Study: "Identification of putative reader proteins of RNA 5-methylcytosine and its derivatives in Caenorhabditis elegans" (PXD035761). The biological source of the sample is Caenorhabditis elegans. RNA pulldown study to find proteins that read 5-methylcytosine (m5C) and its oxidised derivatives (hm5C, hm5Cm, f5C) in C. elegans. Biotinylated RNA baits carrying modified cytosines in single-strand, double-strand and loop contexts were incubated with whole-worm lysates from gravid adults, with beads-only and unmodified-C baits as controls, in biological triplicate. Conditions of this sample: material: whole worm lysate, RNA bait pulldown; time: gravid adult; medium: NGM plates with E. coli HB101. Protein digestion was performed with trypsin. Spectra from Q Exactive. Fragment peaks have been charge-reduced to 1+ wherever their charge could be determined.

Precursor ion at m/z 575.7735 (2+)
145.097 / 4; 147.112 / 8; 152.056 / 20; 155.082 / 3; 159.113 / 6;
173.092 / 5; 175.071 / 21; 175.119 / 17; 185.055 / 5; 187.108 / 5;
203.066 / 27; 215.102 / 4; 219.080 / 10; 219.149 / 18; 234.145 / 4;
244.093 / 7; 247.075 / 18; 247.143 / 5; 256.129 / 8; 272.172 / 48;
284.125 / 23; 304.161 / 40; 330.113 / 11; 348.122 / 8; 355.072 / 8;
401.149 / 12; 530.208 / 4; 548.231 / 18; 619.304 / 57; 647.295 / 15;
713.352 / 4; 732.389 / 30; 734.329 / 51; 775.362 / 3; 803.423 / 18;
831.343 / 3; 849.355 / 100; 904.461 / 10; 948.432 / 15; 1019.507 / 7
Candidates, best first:
  MDTAIGEQASK | high, 99%
Modifications: none
Formula: C46H79N13O19S
Calculated monoisotopic mass: 1149.5336 Da
Bond coverage: 7 of 10
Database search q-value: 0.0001
Protein match: DRIM domain-containing protein (utp-20, Q19545)
Position in protein: 2449-2459
Order not shown by the fragments: G6-A9
Peak labels: {"147.11": "y1", "219.08": "a2", "234.15": "y2", "247.08": "b2", "330.11": "b3-18", "348.12": "b3", "401.15": "b4-18", "619.30": "y6", "732.39": "y7", "803.42": "y8", "1019.51": "y10"}